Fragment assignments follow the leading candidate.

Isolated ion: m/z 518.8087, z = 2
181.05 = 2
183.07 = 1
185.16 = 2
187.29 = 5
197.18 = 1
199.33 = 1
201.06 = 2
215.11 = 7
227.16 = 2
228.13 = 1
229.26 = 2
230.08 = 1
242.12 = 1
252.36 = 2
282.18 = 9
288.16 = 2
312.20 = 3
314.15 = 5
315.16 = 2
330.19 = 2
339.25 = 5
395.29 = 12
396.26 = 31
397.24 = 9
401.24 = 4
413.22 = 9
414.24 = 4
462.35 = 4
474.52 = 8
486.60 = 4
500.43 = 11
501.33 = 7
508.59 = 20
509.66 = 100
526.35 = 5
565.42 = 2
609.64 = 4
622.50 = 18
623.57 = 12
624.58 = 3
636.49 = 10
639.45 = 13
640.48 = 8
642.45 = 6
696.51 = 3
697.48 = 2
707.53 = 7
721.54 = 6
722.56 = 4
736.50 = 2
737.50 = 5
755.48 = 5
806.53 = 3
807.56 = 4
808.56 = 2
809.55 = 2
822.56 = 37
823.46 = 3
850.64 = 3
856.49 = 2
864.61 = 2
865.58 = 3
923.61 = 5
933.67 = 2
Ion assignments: y2 +TR[+6.0201] at 282.18; y3 +L at 395.29; y4 +I at 508.59; y5 +Q at 636.49; y6 +A at 707.53; y7 +D at 822.56; y8 +T at 923.61; y8++ at 462.35; b2 +LT at 215.11; b4 +DA at 401.24; b6 +QI at 642.45; b7 +L at 755.48; b8 +T at 856.49; b2-H2O at 197.18; b3-H2O at 312.20; b7-H2O at 737.50; a2 at 187.29; parent-H2O++ at 509.66; y7 13C at 823.46
Call: LTDAQILTR[+6.0201] (prob. 99%)
Monoisotopic mass: 1035.6020 Da
Precursor mass error: +0.8 ppm
Explained intensity: 53%
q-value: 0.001
Protein: Replication factor C subunit 2 (RFC2, P35250)
Taxon: Homo sapiens
Precursor neutral mass: 1035.603 Da
Order taken from the database: none

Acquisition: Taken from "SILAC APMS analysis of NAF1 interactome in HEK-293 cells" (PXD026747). Organism(s): Homo sapiens. SILAC (light/medium/heavy) GFP-Trap IP, SDS-PAGE, ten gel slices, in-gel trypsin digestion, nanoLC on LTQ Orbitrap Elite, CID in ion trap. Conditions of this sample: strain: Flp-In T-REx 293; material: cells; time: 3 h induction. Digestion protease: trypsin. The instrument was LTQ Orbitrap Elite. Low-resolution MS/MS; allow 0.5 m/z on fragment masses.